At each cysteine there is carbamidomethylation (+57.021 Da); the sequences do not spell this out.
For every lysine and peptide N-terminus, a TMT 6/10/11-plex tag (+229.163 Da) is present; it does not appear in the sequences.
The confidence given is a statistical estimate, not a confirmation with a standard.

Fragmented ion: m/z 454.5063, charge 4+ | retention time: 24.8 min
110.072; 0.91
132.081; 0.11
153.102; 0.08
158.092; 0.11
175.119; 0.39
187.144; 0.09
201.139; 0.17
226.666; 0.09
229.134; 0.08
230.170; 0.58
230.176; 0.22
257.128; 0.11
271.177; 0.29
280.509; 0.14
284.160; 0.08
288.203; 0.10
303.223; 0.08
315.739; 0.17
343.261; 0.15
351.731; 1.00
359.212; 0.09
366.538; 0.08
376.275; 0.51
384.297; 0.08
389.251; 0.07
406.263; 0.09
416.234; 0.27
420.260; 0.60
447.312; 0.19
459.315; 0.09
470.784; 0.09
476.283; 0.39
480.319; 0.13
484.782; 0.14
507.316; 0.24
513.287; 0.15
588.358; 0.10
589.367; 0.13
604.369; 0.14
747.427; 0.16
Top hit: KN(deam)HEEEISTLR
Confidence: 0.99
PTMs: deamidation on N2
Elemental formula: C72[13C]8H133N19[15N]2O26
Theoretical neutral mass: 1813.9940 Da
Error: +1.2 ppm
Intensity explained: 57%
Cleavages seen: 9 of 10
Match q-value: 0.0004
Protein: Keratin, type I cytoskeletal 19 (KRT19, P08727)
Organism: Homo sapiens
Order not fixed by the main ion series: K1-N2
Fragment matches:
110.072; 0.91 = immonium H
132.081; 0.11 = unknown
153.102; 0.08 = unknown
158.092; 0.11 = y(1)-NH3
175.119; 0.39 = y(1)
187.144; 0.09 = unknown
201.139; 0.17 = unknown
226.666; 0.09 = unknown
229.134; 0.08 = unknown
230.170; 0.58 = cleaved tag
230.176; 0.22 = unknown
257.128; 0.11 = unknown
271.177; 0.29 = y(2)-NH3
280.509; 0.14 = b(3) 3+
284.160; 0.08 = unknown
288.203; 0.10 = y(2)
303.223; 0.08 = unknown
315.739; 0.17 = unknown
343.261; 0.15 = unknown
351.731; 1.00 = b(2) 2+
359.212; 0.09 = unknown
366.538; 0.08 = b(5) 3+
376.275; 0.51 = unknown
384.297; 0.08 = unknown
389.251; 0.07 = y(3)
406.263; 0.09 = unknown
416.234; 0.27 = unknown
420.260; 0.60 = b(3) 2+
447.312; 0.19 = unknown
459.315; 0.09 = unknown
470.784; 0.09 = unknown
476.283; 0.39 = y(4)
480.319; 0.13 = unknown
484.782; 0.14 = b(4) 2+
507.316; 0.24 = unknown
513.287; 0.15 = unknown
588.358; 0.10 = unknown
589.367; 0.13 = y(5)
604.369; 0.14 = unknown
747.427; 0.16 = unknown

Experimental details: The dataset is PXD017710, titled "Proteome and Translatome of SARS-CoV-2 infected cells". Sampled organism(s): Homo sapiens. Experimental condition: run type: fraction series; material: cells; fraction: 3. Peptides were produced with trypsin as the protease. Acquisition details: instrument Q Exactive HF, fragmentation HCD.